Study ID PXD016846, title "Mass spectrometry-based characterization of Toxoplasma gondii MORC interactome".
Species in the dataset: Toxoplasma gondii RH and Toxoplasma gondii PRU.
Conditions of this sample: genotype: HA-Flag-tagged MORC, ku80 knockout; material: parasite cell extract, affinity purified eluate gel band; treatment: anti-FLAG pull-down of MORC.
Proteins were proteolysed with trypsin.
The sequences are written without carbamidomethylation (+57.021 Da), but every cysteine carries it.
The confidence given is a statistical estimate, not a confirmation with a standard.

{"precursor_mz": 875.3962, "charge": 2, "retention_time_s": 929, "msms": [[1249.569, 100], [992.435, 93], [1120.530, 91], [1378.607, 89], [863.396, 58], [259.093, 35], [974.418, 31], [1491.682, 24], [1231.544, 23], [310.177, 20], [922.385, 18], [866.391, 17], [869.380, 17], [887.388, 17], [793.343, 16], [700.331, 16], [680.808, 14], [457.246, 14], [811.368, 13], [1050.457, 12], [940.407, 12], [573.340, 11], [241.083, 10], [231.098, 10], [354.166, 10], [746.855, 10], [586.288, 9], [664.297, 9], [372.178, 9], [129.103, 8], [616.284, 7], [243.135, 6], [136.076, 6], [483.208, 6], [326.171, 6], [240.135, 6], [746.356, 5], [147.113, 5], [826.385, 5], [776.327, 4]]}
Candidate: EEIEEKEYNEFYK
ID confidence: 0.99
Calculated monoisotopic mass: 1748.7781 Da; Precursor mass error: -0.2 ppm; Intensity explained: 85%; Backbone bonds with an ion: 11 of 12; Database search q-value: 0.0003; From protein: Heat shock protein 90, putative (BN1205_104350, B9QJS4); Location: 365-377
Peak labels:
y1 +K: 147.113
y2 +Y: 310.177
y3 +F: 457.246
y4 +E: 586.288
y5 +N: 700.331
y6 +Y: 863.396
y7 +E: 992.435
y8 +K: 1120.530
y9 +E: 1249.569
y10 +E: 1378.607
y11++ +I: 746.356
b2 +EE: 259.093
b3 +I: 372.178
b7: 887.388
b8 +Y: 1050.457
y1-H2O: 129.103
y7-H2O: 974.418
y9-H2O++: 616.284
y10-H2O++: 680.808
b2-H2O: 241.083
b3-H2O: 354.166
b4-H2O: 483.208
b7-H2O: 869.380
b12-H2O++: 793.343
a2: 231.098
prec-H2O++: 866.391
EI internal: 243.135
imm(Y): 136.076
y11++ iso1: 746.855